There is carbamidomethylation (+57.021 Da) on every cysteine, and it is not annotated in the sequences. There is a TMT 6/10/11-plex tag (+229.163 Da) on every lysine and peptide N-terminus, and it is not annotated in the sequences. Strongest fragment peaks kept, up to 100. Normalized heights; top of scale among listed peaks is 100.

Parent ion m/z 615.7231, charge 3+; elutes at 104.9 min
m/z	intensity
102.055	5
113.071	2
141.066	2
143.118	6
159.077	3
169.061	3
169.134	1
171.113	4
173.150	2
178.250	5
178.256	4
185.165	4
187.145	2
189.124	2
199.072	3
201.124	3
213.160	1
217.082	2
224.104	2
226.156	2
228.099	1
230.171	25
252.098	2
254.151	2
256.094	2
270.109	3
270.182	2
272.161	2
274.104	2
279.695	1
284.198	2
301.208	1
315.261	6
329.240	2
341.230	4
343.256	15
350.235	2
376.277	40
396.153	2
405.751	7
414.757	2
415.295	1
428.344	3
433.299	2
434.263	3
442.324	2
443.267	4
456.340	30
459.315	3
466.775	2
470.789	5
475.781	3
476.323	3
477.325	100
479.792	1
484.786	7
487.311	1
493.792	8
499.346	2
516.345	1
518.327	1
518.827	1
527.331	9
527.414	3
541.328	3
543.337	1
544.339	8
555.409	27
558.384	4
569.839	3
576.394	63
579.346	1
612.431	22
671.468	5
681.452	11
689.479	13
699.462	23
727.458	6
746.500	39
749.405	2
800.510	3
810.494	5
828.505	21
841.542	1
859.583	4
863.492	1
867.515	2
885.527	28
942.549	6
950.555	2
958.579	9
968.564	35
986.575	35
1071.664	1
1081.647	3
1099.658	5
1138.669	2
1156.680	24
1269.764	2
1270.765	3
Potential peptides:
- IIVGSEGTLGLVTK: very strong
Modified residues: only the fixed ones
Backbone bonds with an ion: 13 of 13
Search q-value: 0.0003
Protein: D-lactate dehydrogenase (Cytochrome) (Dhaf_4382, B8FVI5)
Observed mass: 1844.147 Da
Order not fixed by the main ion series: none
Fragment assignments:
y2: 477.325
y3: 576.394
y1: 376.277
y5: 746.500
b8-H2O: 968.564
b8: 986.575
b2: 456.340
b7: 885.527
b3: 555.409
intact tag: 230.171
b10: 1156.680
b5: 699.462
b4: 612.431
b6: 828.505
b1: 343.256
y4: 689.479
b5-H2O: 681.452
a8: 958.579
a1: 315.261
int. LG-CO: 143.118
b6-H2O: 810.494
E immonium: 102.055
b9: 1099.658
y4-H2O: 671.468
int. IV-CO: 185.165
int. LG: 171.113
y3-H2O: 558.384
y6: 859.583
int. VT: 201.124
a6: 800.510
int. GT: 159.077
int. SE-H2O: 199.072
y2-H2O: 459.315
a3: 527.414
b9-H2O: 1081.647
a2: 428.344
int. LGL: 284.198
int. GT-H2O: 141.066
int. GSE: 274.104
int. GSE-H2O: 256.094
int. SE: 217.082
int. GTL: 272.161
b10-H2O: 1138.669
b11: 1269.764
b7-H2O: 867.515
int. GTL-H2O: 254.151
int. IVG: 270.182
int. IV: 213.160
y3-H2O++: 279.695
a9: 1071.664

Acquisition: Source species: Desulfitobacterium hafniense DCB-2. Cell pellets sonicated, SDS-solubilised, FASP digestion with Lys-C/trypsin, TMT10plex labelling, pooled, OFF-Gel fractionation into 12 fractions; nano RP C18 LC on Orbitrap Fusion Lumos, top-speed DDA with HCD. Recorded for this sample: strain: DCB-2; material: cells; extract: OFF-Gel peptide fraction; fraction: 03. The protein sample was treated with trypsin for digestion. Acquisition: HCD on Orbitrap Fusion Lumos.